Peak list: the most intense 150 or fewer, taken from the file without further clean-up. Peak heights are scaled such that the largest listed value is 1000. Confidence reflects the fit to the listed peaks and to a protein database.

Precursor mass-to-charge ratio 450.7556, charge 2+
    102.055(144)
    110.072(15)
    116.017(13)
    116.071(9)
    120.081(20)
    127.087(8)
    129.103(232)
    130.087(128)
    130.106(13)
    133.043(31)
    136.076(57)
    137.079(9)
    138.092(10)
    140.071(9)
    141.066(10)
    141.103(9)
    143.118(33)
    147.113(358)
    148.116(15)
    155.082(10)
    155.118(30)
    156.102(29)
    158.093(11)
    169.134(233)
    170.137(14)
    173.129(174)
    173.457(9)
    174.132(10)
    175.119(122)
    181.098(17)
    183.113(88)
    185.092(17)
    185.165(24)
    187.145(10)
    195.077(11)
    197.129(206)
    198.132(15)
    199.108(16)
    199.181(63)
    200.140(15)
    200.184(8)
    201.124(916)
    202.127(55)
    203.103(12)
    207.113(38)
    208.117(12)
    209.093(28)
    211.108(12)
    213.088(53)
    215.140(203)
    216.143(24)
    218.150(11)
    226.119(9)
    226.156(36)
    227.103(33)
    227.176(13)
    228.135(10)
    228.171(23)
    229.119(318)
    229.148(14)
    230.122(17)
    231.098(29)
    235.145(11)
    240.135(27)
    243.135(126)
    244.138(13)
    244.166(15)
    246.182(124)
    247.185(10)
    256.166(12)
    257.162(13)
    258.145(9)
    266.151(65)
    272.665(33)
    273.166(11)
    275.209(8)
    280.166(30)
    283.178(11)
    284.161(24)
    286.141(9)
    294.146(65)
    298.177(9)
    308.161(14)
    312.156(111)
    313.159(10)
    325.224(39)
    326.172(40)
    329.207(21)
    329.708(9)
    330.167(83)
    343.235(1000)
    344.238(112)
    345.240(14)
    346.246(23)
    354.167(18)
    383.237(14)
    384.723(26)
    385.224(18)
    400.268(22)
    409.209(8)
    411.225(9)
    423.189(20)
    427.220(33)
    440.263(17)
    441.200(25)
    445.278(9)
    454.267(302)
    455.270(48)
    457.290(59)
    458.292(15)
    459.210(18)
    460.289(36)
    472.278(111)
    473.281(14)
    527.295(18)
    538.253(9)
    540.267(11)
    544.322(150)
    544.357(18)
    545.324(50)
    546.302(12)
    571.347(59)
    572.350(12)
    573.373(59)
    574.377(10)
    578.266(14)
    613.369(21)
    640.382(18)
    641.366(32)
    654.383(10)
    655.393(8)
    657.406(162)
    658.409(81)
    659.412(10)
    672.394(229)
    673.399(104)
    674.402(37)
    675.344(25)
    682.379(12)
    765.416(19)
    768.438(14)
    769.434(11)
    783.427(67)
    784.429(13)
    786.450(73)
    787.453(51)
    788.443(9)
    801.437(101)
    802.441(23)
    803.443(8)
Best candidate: VETVEPVK
Confidence: 99%
Could also be: none close
Calculated monoisotopic mass: 899.4964 Da | Share of listed intensity explained: 66% | From protein: Translation initiation factor IF-2 (infB, Q8R5Z1)
Assigned peaks: 147.113: y1; 246.182: y2; 343.235: y3; 472.278: y4; 571.347: y5; 672.394: y6; 801.437: y7; 229.119: b2; 330.167: b3; 129.103: y1-H2O; 130.087: y1-NH3; 228.171: y2-H2O; 325.224: y3-H2O; 454.267: y4-H2O; 654.383: y6-H2O; 783.427: y7-H2O; 211.108: b2-H2O; 312.156: b3-H2O; 411.225: b4-H2O; 540.267: b5-H2O; 201.124: a2; 169.134: internal PV-CO; 197.129: internal PV; 199.108: internal EP-CO; 203.103: internal ET-CO; 209.093: internal EP-H2O; 213.088: internal ET-H2O; 227.103: internal EP; 231.098: internal ET; 308.161: internal VEP-H2O; 326.172: internal VEP; 427.220: internal TVEP; 459.210: internal ETVE; 102.055: Imm-E; 130.106: y1-H2O isotope; 148.116: y1 isotope; 170.137: internal PV-CO isotope; 198.132: internal PV isotope; 202.127: a2 isotope; 230.122: b2 isotope; 247.185: y2 isotope; 313.159: b3-H2O isotope; 344.238: y3 isotope; 345.240: y3 2nd isotope; 455.270: y4-H2O isotope; 473.281: y4 isotope; 572.350: y5 isotope; 655.393: y6-H2O isotope; 673.399: y6 isotope; 674.402: y6 2nd isotope; 784.429: y7-H2O isotope; 802.441: y7 isotope; 803.443: y7 2nd isotope

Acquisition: The sample originates from Fusobacterium nucleatum subsp. nucleatum ATCC 23726. Sample conditions: strain: ATCC 23726; material: cells; genome: NZ_CP028109.1. Proteins were cut into peptides with trypsin. Peptides were fragmented with HCD and the spectra were recorded on Orbitrap Fusion.